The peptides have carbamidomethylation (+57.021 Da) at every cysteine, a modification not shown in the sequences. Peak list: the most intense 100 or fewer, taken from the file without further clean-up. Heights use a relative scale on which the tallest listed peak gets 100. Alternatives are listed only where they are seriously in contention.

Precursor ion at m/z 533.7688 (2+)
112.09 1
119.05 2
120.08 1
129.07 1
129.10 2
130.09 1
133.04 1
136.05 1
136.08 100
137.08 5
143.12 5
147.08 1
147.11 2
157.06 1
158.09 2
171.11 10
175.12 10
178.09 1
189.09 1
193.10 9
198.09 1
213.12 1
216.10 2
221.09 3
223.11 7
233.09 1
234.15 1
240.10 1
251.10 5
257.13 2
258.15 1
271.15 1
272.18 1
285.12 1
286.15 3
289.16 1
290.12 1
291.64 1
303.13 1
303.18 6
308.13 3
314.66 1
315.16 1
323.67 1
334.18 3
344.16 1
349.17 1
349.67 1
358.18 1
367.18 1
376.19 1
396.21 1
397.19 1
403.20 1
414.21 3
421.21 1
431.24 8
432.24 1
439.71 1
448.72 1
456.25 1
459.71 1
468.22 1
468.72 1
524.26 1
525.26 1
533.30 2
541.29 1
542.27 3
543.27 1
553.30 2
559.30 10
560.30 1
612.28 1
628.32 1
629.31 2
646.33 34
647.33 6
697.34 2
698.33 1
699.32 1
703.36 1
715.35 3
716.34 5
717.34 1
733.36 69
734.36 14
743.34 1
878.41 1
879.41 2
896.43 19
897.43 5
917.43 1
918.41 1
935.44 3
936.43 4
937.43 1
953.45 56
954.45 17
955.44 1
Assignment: LGYSSQQQR
Match probability: 99%
Elemental formula: C44H71N15O16; Theoretical neutral mass: 1065.5203 Da; Mass error: +2.6 ppm; Intensity explained: 92%; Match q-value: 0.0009; Protein: Isoform 1 of Laminin subunit alpha-3 (LAMA3, Q16787-1); Location: 26-34; Taxon: Homo sapiens; Measured neutral mass: 1065.523 Da; Order not fixed by the main ion series: none
Identified fragments: 175.12 = y1 | 303.18 = y2 | 431.24 = y3 | 559.30 = y4 | 646.33 = y5 | 323.67 = y5²⁺ | 733.36 = y6 | 367.18 = y6²⁺ | 896.43 = y7 | 448.72 = y7²⁺ | 953.45 = y8 | 171.11 = b2 | 334.18 = b3 | 421.21 = b4 | 158.09 = y1-NH3 | 286.15 = y2-NH3 | 414.21 = y3-NH3 | 541.29 = y4-H2O | 542.27 = y4-NH3 | 628.32 = y5-H2O | 629.31 = y5-NH3 | 314.66 = y5-H2O²⁺ | 315.16 = y5-NH3²⁺ | 715.35 = y6-H2O | 716.34 = y6-NH3 | 358.18 = y6-H2O²⁺ | 878.41 = y7-H2O | 879.41 = y7-NH3 | 439.71 = y7-H2O²⁺ | 935.44 = y8-H2O | 936.43 = y8-NH3 | 468.22 = y8-H2O²⁺ | 403.20 = b4-H2O | 143.12 = a2 | 525.26 = precursor-NH3²⁺ | 193.10 = GY-CO internal | 198.09 = SQ-H2O internal | 216.10 = SQ internal | 221.09 = GY internal | 223.11 = YS-CO internal | 233.09 = YS-H2O internal | 251.10 = YS internal | 257.13 = QQ internal | 285.12 = SSQ-H2O internal | 290.12 = GYS-H2O internal | 303.13 = SSQ internal | 308.13 = GYS internal | 344.16 = SQQ internal | 112.09 = imm. R-NH3 | 136.08 = imm. Y | 137.08 = imm. Y isotope | 432.24 = y3 isotope | 468.72 = y8-H2O²⁺ isotope | 543.27 = y4-NH3 isotope | 560.30 = y4 isotope | 647.33 = y5 isotope | 717.34 = y6-NH3 isotope | 734.36 = y6 isotope | 897.43 = y7 isotope | 937.43 = y8-NH3 isotope | 954.45 = y8 isotope

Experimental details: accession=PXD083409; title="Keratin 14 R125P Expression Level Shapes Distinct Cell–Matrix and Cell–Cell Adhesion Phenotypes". Source species: Homo sapiens. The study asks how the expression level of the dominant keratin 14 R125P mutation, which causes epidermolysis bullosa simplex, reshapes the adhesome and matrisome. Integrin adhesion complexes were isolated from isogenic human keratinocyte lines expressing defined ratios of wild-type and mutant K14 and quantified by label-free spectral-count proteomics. The sample: material: integrin adhesion complexes from keratinocytes; time: 72 h culture; extract: DTBP-crosslinked integrin adhesion complex isolation, in-gel trypsin digestion. The digest was prepared with trypsin. The mass spectrometer used for acquisition was Q Exactive HF.